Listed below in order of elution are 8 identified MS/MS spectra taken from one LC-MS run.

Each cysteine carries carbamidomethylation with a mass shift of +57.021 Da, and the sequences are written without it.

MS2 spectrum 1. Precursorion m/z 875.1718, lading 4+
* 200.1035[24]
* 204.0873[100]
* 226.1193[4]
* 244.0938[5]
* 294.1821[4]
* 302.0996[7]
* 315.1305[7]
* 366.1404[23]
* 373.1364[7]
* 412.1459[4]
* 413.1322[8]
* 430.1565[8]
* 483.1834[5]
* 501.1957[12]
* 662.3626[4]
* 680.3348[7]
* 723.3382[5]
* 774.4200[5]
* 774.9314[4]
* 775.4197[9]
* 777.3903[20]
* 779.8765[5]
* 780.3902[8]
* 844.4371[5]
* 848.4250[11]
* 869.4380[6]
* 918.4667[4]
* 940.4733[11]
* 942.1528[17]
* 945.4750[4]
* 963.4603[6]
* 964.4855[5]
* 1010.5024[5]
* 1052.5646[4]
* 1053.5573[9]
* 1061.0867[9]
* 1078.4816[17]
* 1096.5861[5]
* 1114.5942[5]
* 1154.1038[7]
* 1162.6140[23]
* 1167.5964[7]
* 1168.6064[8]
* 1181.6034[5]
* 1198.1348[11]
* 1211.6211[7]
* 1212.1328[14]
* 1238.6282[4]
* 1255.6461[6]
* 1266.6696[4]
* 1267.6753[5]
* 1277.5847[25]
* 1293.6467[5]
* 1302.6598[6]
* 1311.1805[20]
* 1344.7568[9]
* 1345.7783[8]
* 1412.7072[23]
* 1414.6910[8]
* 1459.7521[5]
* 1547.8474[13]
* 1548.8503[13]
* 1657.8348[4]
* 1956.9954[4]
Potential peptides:
  AQDDAPPPRVDDPALVNIANKYNK carrying about 876 Da of N-glycan of unsettled composition	90%
Peak identities: 200.1035 = b2, 204.0873 = oxonium HexNAc, 244.0938 = QD internal, 302.0996 = DDA internal, 315.1305 = b3, 366.1404 = oxonium HexHexNAc, 412.1459 = b4-H2O, 413.1322 = b4-NH3, 430.1565 = b4, 483.1834 = b5-H2O, 501.1957 = b5, 662.3626 = PPPRVD internal, 680.3348 = PPRVDD internal, 723.3382 = b14²⁺, 779.8765 = b15²⁺, 942.1528 = Y1³⁺, 1052.5646 = y19-NH3²⁺, 1061.0867 = y19²⁺, 1096.5861 = y20²⁺, 1154.1038 = y21²⁺, 1211.6211 = y22²⁺, 1212.1328 = y22²⁺+i, 1266.6696 = y23-H2O²⁺, 1277.5847 = b12, 1311.1805 = Y0²⁺, 1344.7568 = y12, 1412.7072 = Y1²⁺, 1657.8348 = b16

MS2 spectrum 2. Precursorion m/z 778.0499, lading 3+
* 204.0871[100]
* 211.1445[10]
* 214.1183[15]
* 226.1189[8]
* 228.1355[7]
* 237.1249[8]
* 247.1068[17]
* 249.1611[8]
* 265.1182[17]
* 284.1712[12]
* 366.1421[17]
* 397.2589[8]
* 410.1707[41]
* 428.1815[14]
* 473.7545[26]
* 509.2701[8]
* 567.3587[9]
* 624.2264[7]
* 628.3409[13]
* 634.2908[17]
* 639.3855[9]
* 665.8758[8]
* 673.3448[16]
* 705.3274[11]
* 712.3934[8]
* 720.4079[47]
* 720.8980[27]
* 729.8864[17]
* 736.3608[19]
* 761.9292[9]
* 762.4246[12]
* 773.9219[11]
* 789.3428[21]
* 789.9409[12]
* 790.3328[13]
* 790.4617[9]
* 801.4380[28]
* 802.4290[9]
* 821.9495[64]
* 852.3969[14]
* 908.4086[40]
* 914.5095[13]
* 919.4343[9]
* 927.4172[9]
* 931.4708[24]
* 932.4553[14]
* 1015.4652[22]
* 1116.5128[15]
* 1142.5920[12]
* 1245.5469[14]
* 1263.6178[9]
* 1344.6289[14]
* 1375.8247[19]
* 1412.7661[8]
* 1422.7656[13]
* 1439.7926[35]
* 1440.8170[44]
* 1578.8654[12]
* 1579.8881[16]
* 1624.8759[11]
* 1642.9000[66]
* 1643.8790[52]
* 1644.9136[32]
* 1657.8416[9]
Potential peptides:
  AIINN(+892.32)ISM(+15.99)GLLHK	90%
PTMs: an N-glycan of composition HexNAc2Hex3 on N5 and oxidation on M8 | Molecular formula: C97H166N20O43S | Theoretical neutral mass: 2331.1138 Da | Share of listed intensity explained: 36% | Bond coverage: 7 of 12 | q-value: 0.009
Peak identities: 204.0871 = oxonium HexNAc, 284.1712 = y2, 366.1421 = oxonium HexHexNAc, 397.2589 = y3, 509.2701 = b5-NH3, 567.3587 = y5, 628.3409 = y11²⁺, 639.3855 = b6, 720.4079 = Y0²⁺, 801.4380 = y7, 821.9495 = Y1²⁺, 914.5095 = y8, 1142.5920 = y10, 1439.7926 = Y0, 1642.9000 = Y1

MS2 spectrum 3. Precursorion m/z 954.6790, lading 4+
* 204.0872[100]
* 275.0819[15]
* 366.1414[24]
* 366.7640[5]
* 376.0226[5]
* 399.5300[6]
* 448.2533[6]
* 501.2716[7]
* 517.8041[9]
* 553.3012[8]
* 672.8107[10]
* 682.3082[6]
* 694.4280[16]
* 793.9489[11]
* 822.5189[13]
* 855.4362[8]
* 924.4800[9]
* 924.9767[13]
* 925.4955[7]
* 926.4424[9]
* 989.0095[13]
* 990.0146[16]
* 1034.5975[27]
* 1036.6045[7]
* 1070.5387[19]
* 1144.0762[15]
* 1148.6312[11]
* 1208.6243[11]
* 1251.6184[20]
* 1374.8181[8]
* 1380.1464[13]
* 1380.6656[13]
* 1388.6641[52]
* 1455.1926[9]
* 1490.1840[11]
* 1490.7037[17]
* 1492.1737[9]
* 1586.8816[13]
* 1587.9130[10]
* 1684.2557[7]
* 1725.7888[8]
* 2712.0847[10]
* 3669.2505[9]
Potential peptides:
  NCSQFYECTPDLLNPDKPHTVLK, glycosylated (about 1038 Da of glycan, composition uncertain), taking the precursor as the M+1 isotope peak	90%
Peak identities: 204.0872 = oxonium HexNAc, 275.0819 = b2, 366.1414 = oxonium HexHexNAc, 517.8041 = y9²⁺, 553.3012 = PDLLN internal, 694.4280 = y6, 793.9489 = y14²⁺, 822.5189 = y7, 924.4800 = y16²⁺, 924.9767 = y16²⁺+i, 989.0095 = y17²⁺, 1034.5975 = y9, 1070.5387 = y18²⁺, 1144.0762 = y19²⁺, 1148.6312 = y10, 1251.6184 = y21²⁺, 1374.8181 = y12, 1388.6641 = Y0²⁺, 1490.1840 = Y1²⁺, 1586.8816 = y14

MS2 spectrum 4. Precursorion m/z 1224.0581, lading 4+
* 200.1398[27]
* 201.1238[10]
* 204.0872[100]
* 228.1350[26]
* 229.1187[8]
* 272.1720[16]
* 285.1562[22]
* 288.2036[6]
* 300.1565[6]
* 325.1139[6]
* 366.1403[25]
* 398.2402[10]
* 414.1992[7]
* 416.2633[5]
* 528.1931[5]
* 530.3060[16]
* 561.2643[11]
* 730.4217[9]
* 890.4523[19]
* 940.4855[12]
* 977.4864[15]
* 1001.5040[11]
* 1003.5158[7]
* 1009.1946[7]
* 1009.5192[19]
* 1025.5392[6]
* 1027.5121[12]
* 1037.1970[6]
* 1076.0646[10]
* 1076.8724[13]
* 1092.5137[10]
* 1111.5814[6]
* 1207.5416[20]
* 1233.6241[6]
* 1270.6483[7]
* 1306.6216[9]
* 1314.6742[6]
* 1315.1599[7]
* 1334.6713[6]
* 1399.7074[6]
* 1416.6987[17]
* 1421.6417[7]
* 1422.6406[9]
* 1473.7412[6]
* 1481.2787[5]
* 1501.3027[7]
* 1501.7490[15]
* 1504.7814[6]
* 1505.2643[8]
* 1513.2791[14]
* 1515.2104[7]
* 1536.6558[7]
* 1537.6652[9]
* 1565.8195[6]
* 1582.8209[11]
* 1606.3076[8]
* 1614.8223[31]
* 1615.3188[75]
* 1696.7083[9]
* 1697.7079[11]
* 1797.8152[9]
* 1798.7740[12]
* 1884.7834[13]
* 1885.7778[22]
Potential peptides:
  NIGLYEN(+1866.69)ATAVHLTIQM(+15.99)LHNNYQVPR at M+1	90%
PTMs: an N-glycan of composition HexNAc6Hex4 on N7 and oxidation on M17 | Molecular formula: C205H327N45O90S | Theoretical neutral mass: 4891.2115 Da | Share of listed intensity explained: 53% | Bond coverage: 10 of 25 | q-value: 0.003
Peak identities: 200.1398 = a2, 204.0872 = oxonium HexNAc, 228.1350 = b2, 272.1720 = y2, 285.1562 = b3, 366.1403 = oxonium HexHexNAc, 398.2402 = b4, 528.1931 = oxonium Hex2HexNAc, 890.4523 = y7, 940.4855 = y15²⁺, 1009.1946 = Y0³⁺, 1025.5392 = y17²⁺, 1027.5121 = y8, 1076.0646 = y18²⁺, 1076.8724 = Y1³⁺, 1111.5814 = y19²⁺, 1306.6216 = Y5³⁺, 1399.7074 = y24²⁺, 1513.2791 = Y0²⁺, 1565.8195 = y13-CH4SO, 1614.8223 = Y1²⁺, 1615.3188 = Y1²⁺+i

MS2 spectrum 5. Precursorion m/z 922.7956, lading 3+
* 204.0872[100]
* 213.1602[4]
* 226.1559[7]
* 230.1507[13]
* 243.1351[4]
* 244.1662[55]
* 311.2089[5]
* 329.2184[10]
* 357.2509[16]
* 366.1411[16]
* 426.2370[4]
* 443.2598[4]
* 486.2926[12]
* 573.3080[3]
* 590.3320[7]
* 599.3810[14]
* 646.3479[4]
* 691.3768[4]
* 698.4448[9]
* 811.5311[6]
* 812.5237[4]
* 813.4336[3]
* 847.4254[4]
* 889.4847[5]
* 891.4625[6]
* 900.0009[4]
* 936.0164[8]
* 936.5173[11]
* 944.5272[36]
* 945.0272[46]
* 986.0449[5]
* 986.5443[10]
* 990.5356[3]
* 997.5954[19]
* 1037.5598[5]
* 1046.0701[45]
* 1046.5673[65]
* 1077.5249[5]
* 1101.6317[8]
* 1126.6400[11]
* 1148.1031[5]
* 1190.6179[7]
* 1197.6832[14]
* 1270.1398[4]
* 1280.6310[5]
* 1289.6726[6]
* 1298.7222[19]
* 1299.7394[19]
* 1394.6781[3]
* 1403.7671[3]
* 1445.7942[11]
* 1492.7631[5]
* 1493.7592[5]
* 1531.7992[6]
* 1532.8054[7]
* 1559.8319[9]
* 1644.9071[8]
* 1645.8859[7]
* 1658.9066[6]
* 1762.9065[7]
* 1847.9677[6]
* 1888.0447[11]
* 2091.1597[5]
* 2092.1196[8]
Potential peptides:
  TKVNFTAEGELVIELPK with an N-glycan of about 876 Da, composition not settled, taking the precursor as the M+2 isotope peak	90%
Peak identities: 204.0872 = oxonium HexNAc, 213.1602 = LV internal, 226.1559 = y2-H2O, 230.1507 = b2, 243.1351 = EL internal, 244.1662 = y2, 311.2089 = b3-H2O, 329.2184 = b3, 357.2509 = y3, 366.1411 = oxonium HexHexNAc, 426.2370 = b4-NH3, 443.2598 = b4, 486.2926 = y4, 573.3080 = b5-NH3, 590.3320 = b5, 599.3810 = y5, 691.3768 = b6, 698.4448 = y6, 811.5311 = y7, 891.4625 = b8, 944.5272 = Y0²⁺, 945.0272 = Y0²⁺+i, 997.5954 = y9, 1046.0701 = Y1²⁺, 1046.5673 = Y1²⁺+i, 1077.5249 = b10, 1126.6400 = y10, 1190.6179 = b11, 1197.6832 = y11, 1289.6726 = b12, 1298.7222 = y12, 1445.7942 = y13, 1531.7992 = b14, 1532.8054 = b14+i, 1559.8319 = y14, 1644.9071 = b15, 1658.9066 = y15, 1888.0447 = Y0, 2091.1597 = Y1

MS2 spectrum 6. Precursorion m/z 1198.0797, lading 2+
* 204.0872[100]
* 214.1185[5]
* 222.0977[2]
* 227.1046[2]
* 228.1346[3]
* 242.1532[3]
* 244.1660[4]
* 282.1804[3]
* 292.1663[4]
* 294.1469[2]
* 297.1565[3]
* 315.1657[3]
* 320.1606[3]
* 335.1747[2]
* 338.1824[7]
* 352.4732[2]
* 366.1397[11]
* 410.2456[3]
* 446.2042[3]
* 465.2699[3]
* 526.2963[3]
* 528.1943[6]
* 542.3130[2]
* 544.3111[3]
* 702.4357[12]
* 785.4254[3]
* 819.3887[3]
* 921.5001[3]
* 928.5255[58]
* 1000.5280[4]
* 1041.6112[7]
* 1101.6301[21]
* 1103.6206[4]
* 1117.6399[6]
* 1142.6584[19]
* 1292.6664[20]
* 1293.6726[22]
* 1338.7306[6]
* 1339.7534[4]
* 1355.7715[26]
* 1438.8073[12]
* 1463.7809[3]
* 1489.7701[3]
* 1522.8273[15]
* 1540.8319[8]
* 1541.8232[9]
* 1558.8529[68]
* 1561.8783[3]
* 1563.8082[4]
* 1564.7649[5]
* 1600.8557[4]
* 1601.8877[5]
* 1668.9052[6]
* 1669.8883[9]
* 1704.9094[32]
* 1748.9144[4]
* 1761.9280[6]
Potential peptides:
  N(+1038.38)VTIPEPIAFVR at M+1	90%
PTMs: an N-glycan of composition HexNAc2Hex3Fuc1 on N1 | Molecular formula: C103H168N18O46 | Theoretical neutral mass: 2393.1360 Da | Share of listed intensity explained: 61% | Bond coverage: 4 of 11 | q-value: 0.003
Peak identities: 204.0872 = oxonium HexNAc, 214.1185 = b2, 227.1046 = PE internal, 282.1804 = PIA internal, 297.1565 = b3-H2O, 315.1657 = b3, 366.1397 = oxonium HexHexNAc, 528.1943 = oxonium Hex2HexNAc, 702.4357 = y6, 928.5255 = y8, 1041.6112 = y9, 1142.6584 = y10, 1355.7715 = Y0, 1558.8529 = Y1, 1704.9094 = Y1+Fuc, 1761.9280 = Y2

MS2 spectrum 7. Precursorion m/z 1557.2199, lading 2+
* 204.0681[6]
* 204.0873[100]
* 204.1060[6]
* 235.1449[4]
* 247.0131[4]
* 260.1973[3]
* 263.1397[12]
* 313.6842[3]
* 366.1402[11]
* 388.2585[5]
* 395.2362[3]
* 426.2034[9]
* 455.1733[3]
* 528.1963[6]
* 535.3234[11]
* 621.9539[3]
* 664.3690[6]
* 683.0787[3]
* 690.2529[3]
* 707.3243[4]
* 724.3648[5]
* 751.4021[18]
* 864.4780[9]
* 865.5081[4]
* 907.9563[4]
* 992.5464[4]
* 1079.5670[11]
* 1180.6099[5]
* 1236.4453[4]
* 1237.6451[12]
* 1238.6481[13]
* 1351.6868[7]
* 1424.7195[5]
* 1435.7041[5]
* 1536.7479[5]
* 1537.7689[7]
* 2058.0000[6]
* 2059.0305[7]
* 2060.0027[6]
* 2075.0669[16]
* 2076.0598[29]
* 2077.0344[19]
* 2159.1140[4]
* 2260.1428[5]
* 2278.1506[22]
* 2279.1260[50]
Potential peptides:
  VYYLNANGTSQLSEFQLK, glycosylated (about 1038 Da of glycan, composition uncertain)	90%
Peak identities: 204.0873 = oxonium HexNAc, 235.1449 = a2, 260.1973 = y2, 263.1397 = b2, 366.1402 = oxonium HexHexNAc, 388.2585 = y3, 426.2034 = b3, 528.1963 = oxonium Hex2HexNAc, 535.3234 = y4, 664.3690 = y5, 724.3648 = b6, 751.4021 = y6, 864.4780 = y7, 992.5464 = y8, 1079.5670 = y9, 1180.6099 = y10, 1237.6451 = y11, 1238.6481 = y11+i, 1351.6868 = y12, 1536.7479 = y14, 2075.0669 = Y0, 2076.0598 = Y0+i, 2278.1506 = Y1

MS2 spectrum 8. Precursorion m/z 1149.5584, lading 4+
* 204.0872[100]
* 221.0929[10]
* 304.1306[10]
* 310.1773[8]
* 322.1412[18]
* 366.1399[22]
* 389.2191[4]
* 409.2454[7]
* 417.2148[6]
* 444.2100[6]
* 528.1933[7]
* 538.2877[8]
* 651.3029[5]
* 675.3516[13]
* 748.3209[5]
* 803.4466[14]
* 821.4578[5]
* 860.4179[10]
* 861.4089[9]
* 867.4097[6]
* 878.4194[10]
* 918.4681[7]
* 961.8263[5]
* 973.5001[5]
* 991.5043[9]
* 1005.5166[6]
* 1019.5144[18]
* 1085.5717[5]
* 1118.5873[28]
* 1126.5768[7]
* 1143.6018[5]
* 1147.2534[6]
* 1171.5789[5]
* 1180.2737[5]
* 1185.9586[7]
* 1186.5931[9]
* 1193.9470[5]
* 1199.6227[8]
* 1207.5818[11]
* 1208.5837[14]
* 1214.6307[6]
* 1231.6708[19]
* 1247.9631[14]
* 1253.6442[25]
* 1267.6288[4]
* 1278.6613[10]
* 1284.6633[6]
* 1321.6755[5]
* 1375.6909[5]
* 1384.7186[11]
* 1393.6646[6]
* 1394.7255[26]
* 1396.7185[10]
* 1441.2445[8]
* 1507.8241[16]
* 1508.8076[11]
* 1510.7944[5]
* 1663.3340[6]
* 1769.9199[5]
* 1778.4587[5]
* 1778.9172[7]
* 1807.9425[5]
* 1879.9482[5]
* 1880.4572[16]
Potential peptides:
  YGTLTDNIIGIEKENSSNVLYIVTDKHEVYK carrying about 1038 Da of N-glycan of unsettled composition, taking the precursor as the M+1 isotope peak	90%
Peak identities: 204.0872 = oxonium HexNAc, 221.0929 = b2, 304.1306 = b3-H2O, 310.1773 = y2, 322.1412 = b3, 366.1399 = oxonium HexHexNAc, 409.2454 = y3, 417.2148 = b4-H2O, 444.2100 = LTDN internal, 528.1933 = oxonium Hex2HexNAc, 538.2877 = y4, 651.3029 = b6, 675.3516 = y5, 748.3209 = b7-NH3, 803.4466 = y6, 860.4179 = b8-H2O, 861.4089 = b8-NH3, 878.4194 = b8, 918.4681 = y7, 973.5001 = b9-H2O, 991.5043 = b9, 1019.5144 = y8, 1118.5873 = y9, 1143.6018 = b11-H2O, 1185.9586 = Y0³⁺, 1214.6307 = y10-NH3, 1231.6708 = y10, 1253.6442 = Y1³⁺, 1394.7255 = y11, 1441.2445 = b26²⁺, 1507.8241 = y12, 1510.7944 = y26²⁺, 1807.9425 = y15, 1879.9482 = Y1²⁺, 1880.4572 = Y1²⁺+i

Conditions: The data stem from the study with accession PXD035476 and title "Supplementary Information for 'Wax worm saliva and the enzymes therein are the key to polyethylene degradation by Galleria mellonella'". The sample was taken from Galleria mellonella. Saliva diluted in Tris-Cl/NaCl/DTT/glycerol buffer; tryptic peptides separated on Easy-nLC 1000 with PepMap C18 (15 cm), 60 min gradient; Q Exactive HF, data-dependent top-15 HCD, positive mode; Sequest/Proteome Discoverer search. Sample details: material: saliva; time: larva; medium: beeswax. Enzyme used for proteolysis: trypsin. Data acquired on Q Exactive HF.